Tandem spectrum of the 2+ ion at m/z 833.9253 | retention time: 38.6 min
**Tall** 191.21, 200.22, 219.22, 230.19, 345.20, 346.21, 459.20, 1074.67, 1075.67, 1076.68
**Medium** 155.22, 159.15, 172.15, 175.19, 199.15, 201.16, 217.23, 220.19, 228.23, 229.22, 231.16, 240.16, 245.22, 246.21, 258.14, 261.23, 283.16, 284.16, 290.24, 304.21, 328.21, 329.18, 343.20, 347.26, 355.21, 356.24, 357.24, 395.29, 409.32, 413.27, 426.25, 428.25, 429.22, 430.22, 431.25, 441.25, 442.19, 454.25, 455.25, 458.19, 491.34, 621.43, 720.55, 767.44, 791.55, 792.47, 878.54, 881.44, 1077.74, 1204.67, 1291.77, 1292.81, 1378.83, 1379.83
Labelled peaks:
175.19 → y1 +R
409.32 → y3 +SF
621.43 → y5 +IV
720.55 → y6 +V
791.55 → y7 +A
1074.67 → y10 +PGE
219.22 → b2 +FA
290.24 → b3 +A
304.21 → y2-H2O
491.34 → y4-NH3
191.21 → a2
Possible peptides:
1. FAASSEPGEAVIVSFR (99%)
Elemental formula: C75H115N19O24; Error: -0.1 ppm; Matched intensity: 22%; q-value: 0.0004; Protein match: Translocon-associated protein subunit beta (551559, A0A7M7TFQ3); Position in protein: 128-143; Species: Apis mellifera; Termini: one end was not made by the enzyme

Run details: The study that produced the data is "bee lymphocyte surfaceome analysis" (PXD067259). The sample was prepared from Apis mellifera. Recorded for this sample: material: hemocytes; extract: cell-surface tryptic shaving peptides. For digestion, trypsin was used. Acquisition details: instrument Orbitrap Exploris 240, fragmentation HCD. Fragments were measured at unit resolution, so match them within 0.5 m/z.